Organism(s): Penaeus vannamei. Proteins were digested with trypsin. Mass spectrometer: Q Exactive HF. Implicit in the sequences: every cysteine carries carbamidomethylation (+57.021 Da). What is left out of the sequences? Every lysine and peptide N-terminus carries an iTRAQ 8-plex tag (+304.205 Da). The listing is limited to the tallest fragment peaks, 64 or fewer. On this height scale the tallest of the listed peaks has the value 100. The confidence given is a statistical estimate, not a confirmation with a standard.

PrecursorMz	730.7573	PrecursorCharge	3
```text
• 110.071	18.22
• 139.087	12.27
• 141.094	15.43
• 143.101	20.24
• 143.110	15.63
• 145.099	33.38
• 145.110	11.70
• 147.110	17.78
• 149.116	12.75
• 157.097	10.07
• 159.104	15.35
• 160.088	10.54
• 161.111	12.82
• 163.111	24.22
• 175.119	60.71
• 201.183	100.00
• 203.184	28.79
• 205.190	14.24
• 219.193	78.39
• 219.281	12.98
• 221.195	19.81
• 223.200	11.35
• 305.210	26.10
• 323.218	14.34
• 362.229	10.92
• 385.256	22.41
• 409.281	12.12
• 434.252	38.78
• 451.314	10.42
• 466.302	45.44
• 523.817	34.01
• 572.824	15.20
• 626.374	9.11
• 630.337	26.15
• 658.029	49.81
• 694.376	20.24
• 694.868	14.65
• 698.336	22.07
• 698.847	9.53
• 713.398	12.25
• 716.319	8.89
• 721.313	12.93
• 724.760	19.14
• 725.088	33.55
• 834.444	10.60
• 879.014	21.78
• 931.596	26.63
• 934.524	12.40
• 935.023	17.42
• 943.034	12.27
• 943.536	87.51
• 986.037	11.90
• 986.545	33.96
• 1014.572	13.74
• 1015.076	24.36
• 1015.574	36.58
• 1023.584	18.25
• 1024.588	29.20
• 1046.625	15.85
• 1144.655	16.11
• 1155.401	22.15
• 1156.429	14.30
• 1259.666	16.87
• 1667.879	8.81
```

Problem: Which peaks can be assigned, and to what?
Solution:
175.119,y1 +R
385.256,y3 +PL
409.281,y4++ +K
931.596,y5 +N
466.302,y5++
1046.625,y6 +N[Deamidated]
523.817,y6++
879.014,y9++ +YKD
434.252,b1 +E
1144.655,b4 +YKD
572.824,b4++
1259.666,b5 +N[Deamidated]
630.337,b5++
943.034,b8-H2O++
943.536,b8-NH3++
724.760,prec-H2O+++
725.088,prec-NH3+++
305.210,whole tag

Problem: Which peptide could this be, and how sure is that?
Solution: EYKDN[Deamidated]NKPLR
Match confidence: 0.99

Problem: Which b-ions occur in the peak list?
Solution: b1, b4 and b5.

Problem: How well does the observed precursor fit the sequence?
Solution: Since the calculated m/z is 730.7597, the error works out to -3.3 ppm.